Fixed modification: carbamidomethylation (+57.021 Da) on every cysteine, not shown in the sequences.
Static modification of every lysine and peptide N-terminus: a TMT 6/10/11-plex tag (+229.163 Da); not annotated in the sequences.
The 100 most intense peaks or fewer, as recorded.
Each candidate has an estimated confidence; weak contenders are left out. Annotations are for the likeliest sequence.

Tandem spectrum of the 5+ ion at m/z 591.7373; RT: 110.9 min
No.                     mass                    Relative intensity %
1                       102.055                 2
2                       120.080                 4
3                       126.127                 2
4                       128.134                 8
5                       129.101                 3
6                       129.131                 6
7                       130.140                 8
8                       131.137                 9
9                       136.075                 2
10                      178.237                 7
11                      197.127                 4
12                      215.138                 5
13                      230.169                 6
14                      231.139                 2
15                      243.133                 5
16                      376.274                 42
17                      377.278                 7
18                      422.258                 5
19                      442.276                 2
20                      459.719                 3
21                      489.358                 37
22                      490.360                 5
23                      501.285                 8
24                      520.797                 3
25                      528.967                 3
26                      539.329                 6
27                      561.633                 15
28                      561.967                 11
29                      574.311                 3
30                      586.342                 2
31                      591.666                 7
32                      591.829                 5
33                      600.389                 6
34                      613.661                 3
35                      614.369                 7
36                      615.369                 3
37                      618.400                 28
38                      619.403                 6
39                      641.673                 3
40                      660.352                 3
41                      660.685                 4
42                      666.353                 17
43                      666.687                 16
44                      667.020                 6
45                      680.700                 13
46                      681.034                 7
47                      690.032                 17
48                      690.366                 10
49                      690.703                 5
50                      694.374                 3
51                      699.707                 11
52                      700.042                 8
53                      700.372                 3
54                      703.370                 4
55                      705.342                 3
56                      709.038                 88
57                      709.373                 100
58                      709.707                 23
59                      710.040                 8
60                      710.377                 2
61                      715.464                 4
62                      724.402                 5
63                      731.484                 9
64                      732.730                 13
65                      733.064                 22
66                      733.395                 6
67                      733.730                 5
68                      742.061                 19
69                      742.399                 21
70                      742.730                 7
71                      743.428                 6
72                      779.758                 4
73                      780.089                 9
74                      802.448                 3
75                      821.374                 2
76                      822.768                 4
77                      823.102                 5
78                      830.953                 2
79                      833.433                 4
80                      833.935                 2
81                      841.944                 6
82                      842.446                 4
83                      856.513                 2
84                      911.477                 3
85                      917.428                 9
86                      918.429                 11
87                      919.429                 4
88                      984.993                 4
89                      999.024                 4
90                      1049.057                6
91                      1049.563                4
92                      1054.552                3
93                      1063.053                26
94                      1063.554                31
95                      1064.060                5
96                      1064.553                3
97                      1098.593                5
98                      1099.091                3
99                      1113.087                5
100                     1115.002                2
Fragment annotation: 376.274 y1, 489.358 y2, 618.400 y3, 731.484 y4, 520.797 b7(2+), 841.944 b12(2+), 561.633 b12(3+), 613.661 b14(3+), 999.024 b16(2+), 666.353 b16(3+), 690.032 b17(3+), 1063.053 b18(2+), 709.038 b18(3+), 742.061 b19(3+), 779.758 b20(3+), 822.768 b21(3+), 600.389 y3-H2O, 833.433 b12-NH3(2+), 911.477 b14-NH3(2+), 215.138 int EL-CO, 243.133 int EL, 102.055 Imm-E, 230.169 tag ion, 126.127 reporter, 128.134 reporter, 129.131 reporter, 130.140 reporter, 131.137 reporter, 377.278 y1 iso1, 490.360 y2 iso1, 561.967 b12(3+) iso1, 619.403 y3 iso1, 666.687 b16(3+) iso1, 667.020 b16(3+) iso2, 690.366 b17(3+) iso1, 690.703 b17(3+) iso2, 709.373 b18(3+) iso1, 709.707 b18(3+) iso2, 710.040 b18(3+) iso3, 742.399 b19(3+) iso1, 742.730 b19(3+) iso2, 780.089 b20(3+) iso1, 823.102 b21(3+) iso1, 833.935 b12-NH3(2+) iso1, 842.446 b12(2+) iso1, 1063.554 b18(2+) iso1, 1064.060 b18(2+) iso2, 1064.553 b18(2+) iso3
Best match: IVSRPEELREEDVGTGAGVLEIK
Estimated probability: 0.99
Next best: none
PTMs: only the fixed ones | Elemental formula: C123[13C]8H222N32[15N]2O42 | Theoretical neutral mass: 2953.6490 Da | Cleavages seen: 10 of 22 | From protein: T-complex protein 1 subunit gamma (CCT3, A0ABI7XF76) | Location: 331-353 | Species: Felis catus | Neutral mass: 2953.650 Da

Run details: The sample was prepared from Felis catus. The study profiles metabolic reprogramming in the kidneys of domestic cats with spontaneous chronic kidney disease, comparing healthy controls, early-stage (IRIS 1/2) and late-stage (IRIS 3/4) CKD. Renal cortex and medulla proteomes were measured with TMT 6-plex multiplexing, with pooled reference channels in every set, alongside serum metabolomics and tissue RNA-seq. Sample details: material: kidney cortex. The peptides come from proteins digested with trypsin. The peptides were measured on Orbitrap Fusion Lumos.